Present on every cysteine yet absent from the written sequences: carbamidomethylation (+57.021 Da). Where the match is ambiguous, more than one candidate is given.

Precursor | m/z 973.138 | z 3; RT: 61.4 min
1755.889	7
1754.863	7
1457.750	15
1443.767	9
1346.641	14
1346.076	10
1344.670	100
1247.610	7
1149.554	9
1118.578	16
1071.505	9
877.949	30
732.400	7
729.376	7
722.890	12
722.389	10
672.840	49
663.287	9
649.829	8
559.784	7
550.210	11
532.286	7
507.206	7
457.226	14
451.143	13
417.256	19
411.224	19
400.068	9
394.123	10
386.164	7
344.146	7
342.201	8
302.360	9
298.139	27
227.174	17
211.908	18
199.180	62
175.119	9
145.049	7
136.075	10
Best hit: LIDDYGVEEEPAELPEGTS[+27.9949]LTVDNKR - 50%; alternatively LIDDYGVEEEPAELPEGT[+27.9949]SLTVDNKR - 35%; alternatively none of these - 15%
Measured neutral mass: 2916.392 Da
Marked peaks for the first candidate: 175.119 = y1 | 417.256 = y3 | 532.286 = y4 | 732.400 = y6 | 1118.578 = y10 | 559.784 = y10++ | 1247.610 = y11 | 1344.670 = y12 | 672.840 = y12++ | 1457.750 = y13 | 729.376 = y13++ | 1754.863 = y16 | 877.949 = y16++ | 1071.505 = y19++ | 1149.554 = y21++ | 227.174 = b2 | 342.201 = b3 | 457.226 = b4 | 199.180 = a2 | 298.139 = int(EPA) | 344.146 = int(IDD) | 394.123 = int(DDY) | 411.224 = int(PAEL) | 451.143 = int(DDYG) | 507.206 = int(IDDY) | 136.075 = immonium Y | 1755.889 = y16 isotope

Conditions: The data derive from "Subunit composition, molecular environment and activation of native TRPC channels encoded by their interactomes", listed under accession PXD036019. Organisms in this study: Mus musculus and Rattus norvegicus. Conditions of this sample: material: brain plasma membrane-enriched fraction; genotype: TRPC1 knockout; treatment: affinity purification with anti-TRPC1 antibodies (1A+1B); extract: solubilised in ComplexioLyte CL-91. Proteolysis was carried out with trypsin.